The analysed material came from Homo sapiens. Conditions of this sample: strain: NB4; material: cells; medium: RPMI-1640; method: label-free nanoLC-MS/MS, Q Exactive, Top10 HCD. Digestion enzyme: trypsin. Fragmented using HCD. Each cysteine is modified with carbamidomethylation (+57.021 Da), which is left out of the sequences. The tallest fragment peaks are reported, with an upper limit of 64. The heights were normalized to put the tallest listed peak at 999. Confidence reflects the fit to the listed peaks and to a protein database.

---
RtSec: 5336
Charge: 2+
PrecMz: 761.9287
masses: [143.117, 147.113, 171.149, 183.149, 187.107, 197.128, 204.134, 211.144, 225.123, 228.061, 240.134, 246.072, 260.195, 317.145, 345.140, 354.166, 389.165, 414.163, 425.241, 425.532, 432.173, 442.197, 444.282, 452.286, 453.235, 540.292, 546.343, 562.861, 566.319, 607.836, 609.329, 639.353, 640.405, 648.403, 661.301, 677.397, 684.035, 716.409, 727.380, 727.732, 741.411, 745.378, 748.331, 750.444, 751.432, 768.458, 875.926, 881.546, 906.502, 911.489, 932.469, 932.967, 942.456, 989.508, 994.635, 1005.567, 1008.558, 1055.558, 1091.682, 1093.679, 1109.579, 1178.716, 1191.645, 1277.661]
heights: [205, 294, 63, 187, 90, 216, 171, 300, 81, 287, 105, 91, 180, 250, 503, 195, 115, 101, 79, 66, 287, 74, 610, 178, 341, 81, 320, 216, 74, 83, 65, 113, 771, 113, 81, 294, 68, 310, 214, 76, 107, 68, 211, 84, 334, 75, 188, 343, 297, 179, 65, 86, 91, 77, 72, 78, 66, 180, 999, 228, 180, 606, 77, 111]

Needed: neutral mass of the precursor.
1521.843 Da, obtained as 2 × (m/z − 1.00728).

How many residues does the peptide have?
Residue count: 14.

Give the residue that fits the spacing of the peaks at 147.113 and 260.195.
The gap is 113.082, which matches leucine or isoleucine (L/I), residue mass 113.084.

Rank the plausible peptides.
[Carbamyl]-SDVSPIIQPVPSIK (prob. 99%)

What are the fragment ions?
| m/z | ion |
|---|---|
| 147.113 | y1 |
| 183.149 | internal-PI-CO |
| 187.107 | internal-VS |
| 197.128 | internal-PV |
| 211.144 | internal-PI |
| 228.061 | b2-H2O |
| 246.072 | b2 |
| 260.195 | y2 |
| 317.145 | a3 |
| 345.140 | b3 |
| 414.163 | b4-H2O |
| 432.173 | b4 |
| 444.282 | y4 |
| 452.286 | internal-PIIQ |
| 546.343 | y10++ |
| 640.405 | y6 |
| 648.403 | internal-PIIQPV |
| 750.444 | y7-H2O |
| 751.432 | y7-NH3 |
| 768.458 | y7 |
| 881.546 | y8 |
| 994.635 | y9 |
| 1091.682 | y10 |
| 1178.716 | y11 |

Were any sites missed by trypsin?
None present.

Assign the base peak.
At m/z 1091.682: y10, corresponding to the last 10 residues (PIIQPVPSIK), charge 1+.

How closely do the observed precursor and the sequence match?
The calculated m/z comes out at 761.9274, for an error of +1.7 ppm.